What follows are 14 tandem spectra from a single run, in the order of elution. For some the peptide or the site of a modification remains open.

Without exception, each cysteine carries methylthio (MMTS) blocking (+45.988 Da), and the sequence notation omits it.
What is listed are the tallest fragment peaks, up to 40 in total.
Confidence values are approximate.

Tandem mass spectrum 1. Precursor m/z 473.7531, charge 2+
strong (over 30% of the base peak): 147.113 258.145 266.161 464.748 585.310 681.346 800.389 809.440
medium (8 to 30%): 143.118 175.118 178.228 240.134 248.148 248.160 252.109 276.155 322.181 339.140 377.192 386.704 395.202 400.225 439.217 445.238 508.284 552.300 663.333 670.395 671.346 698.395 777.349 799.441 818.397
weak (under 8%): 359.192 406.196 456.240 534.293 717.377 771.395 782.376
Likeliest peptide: HKELYEK - very high, 99%
Annotated peaks:
- 147.113: y1
- 248.148: b2-H2O
- 258.145: y2-H2O
- 266.161: b2
- 276.155: y2
- 377.192: b3-H2O
- 395.202: b3
- 406.196: int. ELY
- 439.217: y3
- 464.748: p-H2O^2
- 508.284: b4
- 534.293: y4-H2O
- 552.300: y4
- 663.333: y5-H2O
- 671.346: b5
- 681.346: y5
- 782.376: b6-H2O
- 800.389: b6
- 809.440: y6

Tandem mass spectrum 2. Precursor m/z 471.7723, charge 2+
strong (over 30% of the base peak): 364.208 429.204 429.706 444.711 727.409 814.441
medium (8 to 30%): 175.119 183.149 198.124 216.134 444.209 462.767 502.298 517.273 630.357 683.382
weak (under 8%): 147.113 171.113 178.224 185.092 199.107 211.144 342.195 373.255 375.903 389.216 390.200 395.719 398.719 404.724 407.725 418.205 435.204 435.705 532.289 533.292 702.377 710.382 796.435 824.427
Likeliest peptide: KSPIVNER - very high, 99%
Annotated peaks:
- 175.119: y1
- 183.149: int. PI-CO
- 185.092: int. SP
- 198.124: b2-H2O
- 199.107: b2-NH3
- 211.144: int. PI
- 216.134: b2
- 364.208: y6^2
- 398.719: y7-H2O^2
- 407.725: y7^2
- 418.205: y3
- 462.767: p-H2O^2
- 517.273: y4
- 630.357: y5
- 710.382: y6-NH3
- 727.409: y6
- 796.435: y7-H2O
- 814.441: y7

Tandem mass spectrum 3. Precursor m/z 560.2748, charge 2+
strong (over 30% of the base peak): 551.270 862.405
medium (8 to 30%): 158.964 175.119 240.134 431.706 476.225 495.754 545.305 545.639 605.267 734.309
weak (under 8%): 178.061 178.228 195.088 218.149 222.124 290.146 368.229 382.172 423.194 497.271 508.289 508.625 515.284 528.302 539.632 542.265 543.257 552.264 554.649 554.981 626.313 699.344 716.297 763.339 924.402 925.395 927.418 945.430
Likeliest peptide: EKKEEWDR - very high, 99%
Annotated peaks:
- 175.119: y1
- 240.134: b2-H2O
- 290.146: y2
- 368.229: b3-H2O
- 423.194: y6-NH3^2
- 431.706: y6^2
- 476.225: y3
- 495.754: y7^2
- 497.271: b4-H2O
- 515.284: b4
- 551.270: p-H2O^2
- 605.267: y4
- 626.313: b5-H2O
- 716.297: y5-H2O
- 734.309: y5
- 862.405: y6
- 927.418: b7-H2O
- 945.430: b7

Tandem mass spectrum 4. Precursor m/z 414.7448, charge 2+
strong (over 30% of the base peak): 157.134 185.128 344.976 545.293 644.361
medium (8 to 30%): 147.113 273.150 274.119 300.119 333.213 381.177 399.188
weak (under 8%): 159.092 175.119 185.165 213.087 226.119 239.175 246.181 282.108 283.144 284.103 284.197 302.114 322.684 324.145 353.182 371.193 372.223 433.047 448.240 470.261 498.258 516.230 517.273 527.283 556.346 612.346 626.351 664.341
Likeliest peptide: ALVPDSVK - very high, 99%
Annotated peaks:
- 147.113: y1
- 157.134: a2
- 185.128: b2
- 213.087: int. PD
- 246.181: y2
- 273.150: y5^2
- 282.108: int. PDS-H2O
- 284.197: b3
- 300.119: int. PDS
- 322.684: y6^2
- 333.213: y3
- 399.188: int. VPDS
- 448.240: y4
- 527.283: y5-H2O
- 545.293: y5
- 626.351: y6-H2O
- 644.361: y6

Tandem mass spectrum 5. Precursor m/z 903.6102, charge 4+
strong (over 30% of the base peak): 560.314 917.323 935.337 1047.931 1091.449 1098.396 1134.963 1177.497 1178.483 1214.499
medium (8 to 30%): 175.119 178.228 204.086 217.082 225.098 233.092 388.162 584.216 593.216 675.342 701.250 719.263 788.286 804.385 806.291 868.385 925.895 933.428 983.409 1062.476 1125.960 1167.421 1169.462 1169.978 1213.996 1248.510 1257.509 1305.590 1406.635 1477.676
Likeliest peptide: SHYDSESEYSASSSEDDEEATKDEEEDTNVAR - very high, 99%
Annotated peaks:
- 175.119: y1
- 217.082: int. SE
- 225.098: b2
- 388.162: b3
- 560.314: y5
- 584.216: b10-H2O^2
- 593.216: b10^2
- 675.342: y6
- 701.250: b6-H2O
- 719.263: b6
- 788.286: b7-H2O
- 804.385: y7
- 806.291: b7
- 868.385: y15^2
- 917.323: b8-H2O
- 925.895: y16^2
- 933.428: y8
- 935.337: b8
- 983.409: y17^2
- 1047.931: y18^2
- 1062.476: y9
- 1091.449: y19^2
- 1098.396: b9
- 1125.960: y20-H2O^2
- 1134.963: y20^2
- 1167.421: b10-H2O
- 1177.497: y10
- 1178.483: y21^2
- 1213.996: y22^2
- 1214.499: y22^2 M+1
- 1248.510: y23-H2O^2
- 1257.509: y23^2
- 1305.590: y11
- 1406.635: y12
- 1477.676: y13

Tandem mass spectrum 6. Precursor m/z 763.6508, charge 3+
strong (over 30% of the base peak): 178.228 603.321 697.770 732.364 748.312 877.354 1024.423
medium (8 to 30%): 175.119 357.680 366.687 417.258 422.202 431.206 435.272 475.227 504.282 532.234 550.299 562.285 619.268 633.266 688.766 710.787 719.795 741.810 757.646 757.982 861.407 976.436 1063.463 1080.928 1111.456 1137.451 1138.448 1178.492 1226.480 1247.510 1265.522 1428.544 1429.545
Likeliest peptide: RIACEEEFSDSDEEGEGGRK - very high, 99%
Annotated peaks:
- 357.680: y7-H2O^2
- 366.687: y7^2
- 417.258: y4
- 422.202: y8-H2O^2
- 431.206: y8^2
- 532.234: y10^2
- 603.321: y6
- 619.268: b5
- 633.266: y12^2
- 732.364: y7
- 748.312: b6
- 757.646: p-H2O^3
- 757.982: p-NH3^3
- 861.407: y8
- 877.354: b7
- 976.436: y9
- 1024.423: b8
- 1063.463: y10
- 1111.456: b9
- 1178.492: y11
- 1226.480: b10
- 1247.510: y12-H2O
- 1265.522: y12
- 1428.544: b12
- 1429.545: b12 M+1

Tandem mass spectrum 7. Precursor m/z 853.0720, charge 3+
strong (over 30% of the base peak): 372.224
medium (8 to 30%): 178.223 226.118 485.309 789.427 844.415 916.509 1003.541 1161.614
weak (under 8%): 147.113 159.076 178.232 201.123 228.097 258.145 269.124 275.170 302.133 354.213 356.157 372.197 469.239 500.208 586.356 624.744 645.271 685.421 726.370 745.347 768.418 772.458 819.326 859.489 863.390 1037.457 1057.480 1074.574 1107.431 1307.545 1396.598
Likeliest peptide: LSPGNSGSYSSGGSSASASGSSVTIPQK - very high, 99%
Annotated peaks:
- 147.113: y1
- 159.076: int. SA
- 201.123: b2
- 226.118: int. PQ
- 258.145: y2-NH3
- 269.124: int. PGN
- 275.170: y2
- 354.213: y3-H2O
- 356.157: int. SPGN
- 372.224: y3
- 469.239: b5
- 485.309: y4
- 500.208: int. PGNSGS
- 586.356: y5
- 685.421: y6
- 772.458: y7
- 859.489: y8
- 863.390: b9
- 916.509: y9
- 1003.541: y10
- 1037.457: b11
- 1074.574: y11
- 1161.614: y12
- 1307.545: b15-H2O
- 1396.598: b16

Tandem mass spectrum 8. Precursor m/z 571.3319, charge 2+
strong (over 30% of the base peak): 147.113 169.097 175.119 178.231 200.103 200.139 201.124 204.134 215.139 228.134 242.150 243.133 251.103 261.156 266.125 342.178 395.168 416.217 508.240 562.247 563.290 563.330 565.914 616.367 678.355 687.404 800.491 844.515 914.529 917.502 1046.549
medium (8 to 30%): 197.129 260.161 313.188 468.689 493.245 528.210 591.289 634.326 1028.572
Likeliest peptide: INNIAIEINK - very high, 99%
Annotated peaks:
- 147.113: y1
- 200.139: a2
- 228.134: b2
- 261.156: y2
- 342.178: b3
- 616.367: y5
- 687.404: y6
- 800.491: y7
- 914.529: y8
- 1028.572: y9

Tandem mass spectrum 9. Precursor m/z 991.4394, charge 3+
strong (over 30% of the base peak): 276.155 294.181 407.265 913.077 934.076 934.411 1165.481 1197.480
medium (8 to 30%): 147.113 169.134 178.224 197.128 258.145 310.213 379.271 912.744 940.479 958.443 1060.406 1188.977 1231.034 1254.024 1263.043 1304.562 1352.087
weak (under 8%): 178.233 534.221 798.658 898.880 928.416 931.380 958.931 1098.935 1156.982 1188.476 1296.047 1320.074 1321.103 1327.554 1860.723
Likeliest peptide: TAPPVLPTGYDSEEEEESRPM[Oxidation]SYDEK - low, 60%
Annotated peaks:
- 147.113: y1
- 258.145: y2-H2O
- 276.155: y2
- 294.181: int. PPV
- 310.213: int. PVL
- 407.265: int. PPVL
- 534.221: int. PTGYD
- 934.076: y24^3
- 934.411: y24^3 M+1
- 1165.481: y20-CH4SO^2
- 1188.476: y20-H2O^2
- 1188.977: y20-NH3^2
- 1197.480: y20^2
- 1254.024: y21^2
- 1352.087: y23^2

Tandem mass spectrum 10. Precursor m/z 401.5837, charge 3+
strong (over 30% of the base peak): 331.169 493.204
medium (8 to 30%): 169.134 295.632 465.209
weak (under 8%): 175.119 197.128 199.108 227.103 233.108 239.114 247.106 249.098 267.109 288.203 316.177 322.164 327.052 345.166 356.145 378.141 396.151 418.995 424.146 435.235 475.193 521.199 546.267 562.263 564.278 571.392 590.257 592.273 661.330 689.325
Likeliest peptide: NPVHAIGLLIR - high, 90%
Annotated peaks:
- 175.119: y1
- 288.203: y2
- 571.392: y5

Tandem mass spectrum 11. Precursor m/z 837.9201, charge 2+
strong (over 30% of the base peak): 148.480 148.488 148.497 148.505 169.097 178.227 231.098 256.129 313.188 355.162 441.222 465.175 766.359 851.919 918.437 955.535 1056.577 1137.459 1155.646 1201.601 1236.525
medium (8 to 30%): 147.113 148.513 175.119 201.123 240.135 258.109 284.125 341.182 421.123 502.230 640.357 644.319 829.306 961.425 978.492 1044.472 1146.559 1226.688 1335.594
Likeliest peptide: VCAEAVTTTLHQVTR - high, 90%
Annotated peaks:
- 175.119: y1
- 640.357: y5
- 955.535: y8
- 1056.577: y9
- 1155.646: y10
- 1226.688: y11

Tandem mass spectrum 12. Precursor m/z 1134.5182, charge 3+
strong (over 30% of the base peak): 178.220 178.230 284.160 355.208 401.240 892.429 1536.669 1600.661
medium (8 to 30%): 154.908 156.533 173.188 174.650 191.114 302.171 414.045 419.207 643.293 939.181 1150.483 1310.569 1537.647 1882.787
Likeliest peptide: TSLVLVDTSSVSDTNPANPENESEGQSSHPM[Oxidation]R - low, 60%
Annotated peaks:
- 284.160: b3-H2O
- 302.171: b3
- 355.208: y3-CH4SO
- 401.240: b4
- 419.207: y3
- 643.293: y5
- 1150.483: y21^2
- 1310.569: y12-CH4SO
- 1536.669: y14-CH4SO
- 1600.661: y14
- 1882.787: y17

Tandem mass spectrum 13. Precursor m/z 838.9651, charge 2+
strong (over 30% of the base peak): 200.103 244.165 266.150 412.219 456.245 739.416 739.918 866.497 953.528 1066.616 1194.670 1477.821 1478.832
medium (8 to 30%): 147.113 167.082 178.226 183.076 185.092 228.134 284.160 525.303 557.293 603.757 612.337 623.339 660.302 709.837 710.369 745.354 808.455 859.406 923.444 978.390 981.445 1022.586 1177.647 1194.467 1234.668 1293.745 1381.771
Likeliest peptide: AQPSVQISPVLTPDPK - very high, 99%
Annotated peaks:
- 147.113: y1
- 167.082: int. PS-H2O
- 183.076: b2-NH3
- 185.092: int. PS
- 200.103: b2
- 228.134: int. VQ
- 244.165: y2
- 266.150: int. PSV-H2O
- 284.160: int. PSV
- 412.219: int. QPSV
- 456.245: y4
- 525.303: int. PSVQI
- 557.293: y5
- 612.337: int. PSVQIS
- 623.339: int. PVLTPD
- 739.416: y14^2
- 739.918: y14^2 M+1
- 866.497: y8
- 953.528: y9
- 1066.616: y10
- 1177.647: y11-NH3
- 1194.670: y11
- 1293.745: y12
- 1477.821: y14
- 1478.832: y14 M+1

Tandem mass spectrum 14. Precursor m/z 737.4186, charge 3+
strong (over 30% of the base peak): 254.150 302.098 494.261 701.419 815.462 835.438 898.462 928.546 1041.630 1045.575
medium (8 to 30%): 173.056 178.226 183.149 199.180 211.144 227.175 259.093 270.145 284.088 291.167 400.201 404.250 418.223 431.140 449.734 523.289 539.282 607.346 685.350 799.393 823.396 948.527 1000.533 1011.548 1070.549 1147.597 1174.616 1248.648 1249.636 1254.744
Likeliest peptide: ASIPATSTVQNVLINPSLIGSK - high, 90%
Annotated peaks:
- 254.150: b3-H2O
- 270.145: int. PAT
- 291.167: y3
- 404.250: y4
- 523.289: b6-H2O
- 701.419: y7
- 815.462: y8
- 928.546: y9
- 1041.630: y10
- 1070.549: b11
- 1254.744: y12

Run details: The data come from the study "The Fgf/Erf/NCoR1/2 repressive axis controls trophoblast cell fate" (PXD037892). Organism: Mus musculus. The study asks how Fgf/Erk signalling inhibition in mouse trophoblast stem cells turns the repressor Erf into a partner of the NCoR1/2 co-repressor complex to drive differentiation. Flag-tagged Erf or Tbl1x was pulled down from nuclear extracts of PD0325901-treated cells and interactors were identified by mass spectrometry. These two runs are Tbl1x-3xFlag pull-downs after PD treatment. Sample details: strain: TSGFP trophoblast stem cell line; material: trophoblast stem cells; genotype: Tbl1x-3xFlag overexpression; treatment: PD0325901; dose: 3 µM; extract: anti-FLAG co-immunoprecipitation of nuclear extract, on-bead digest; method: Orbitrap Fusion Lumos. Digestion of the proteins employed trypsin. Fragmentation used: HCD.